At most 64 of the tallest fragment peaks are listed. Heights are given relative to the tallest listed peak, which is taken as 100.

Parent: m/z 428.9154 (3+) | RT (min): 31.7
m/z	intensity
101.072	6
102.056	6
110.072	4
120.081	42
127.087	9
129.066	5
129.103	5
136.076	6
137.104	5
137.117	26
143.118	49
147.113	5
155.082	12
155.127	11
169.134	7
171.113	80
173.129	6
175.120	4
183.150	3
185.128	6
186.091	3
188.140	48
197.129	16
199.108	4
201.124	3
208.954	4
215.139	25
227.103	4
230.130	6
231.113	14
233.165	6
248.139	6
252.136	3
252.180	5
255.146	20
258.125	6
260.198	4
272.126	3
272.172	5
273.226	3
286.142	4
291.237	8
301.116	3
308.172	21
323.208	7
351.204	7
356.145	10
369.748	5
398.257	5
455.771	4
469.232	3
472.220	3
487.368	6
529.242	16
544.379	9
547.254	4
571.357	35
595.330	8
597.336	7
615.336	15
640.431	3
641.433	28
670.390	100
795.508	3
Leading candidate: QFVDGPPGPVK[Label:13C(6)15N(2)]K[Label:13C(6)15N(2)] (0.99)
PTMs: a heavy SILAC label on K11 and a heavy SILAC label on K12; Theoretical neutral mass: 1283.7209 Da; Mass error: +2.7 ppm; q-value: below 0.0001; Protein match: Rac GTPase-activating protein 1 (RACGAP1, Q9H0H5); Protein positions: 189-200; Precursor neutral mass: 1283.724 Da; Order taken from the database: Q1-V3, G8-V10
Labelled peaks: 120.08: immonium F | 641.43: y6 | 137.12: y1-18 | 529.24: b5-18 | 155.13: y1 | 544.38: y5 | 291.24: y2 | 101.07: a1 | 258.13: b2-18 | 248.14: a2 | 369.75: y7^2 | 398.26: y8^2 | 455.77: y9^2 | 547.25: b5 | 472.22: b4-18 | 273.23: y2-18 | 795.51: y8

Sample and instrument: Recorded for this sample: organism: Homo sapiens; hepatitis C virus; strain: Huh7.5; material: cell lysate streptavidin pull-down; extract: biotinylated proteins, streptavidin enrichment, in-gel trypsin digest. Protein digestion was performed with trypsin. Mass spectrometer: Q Exactive. Fragmentation method: HCD.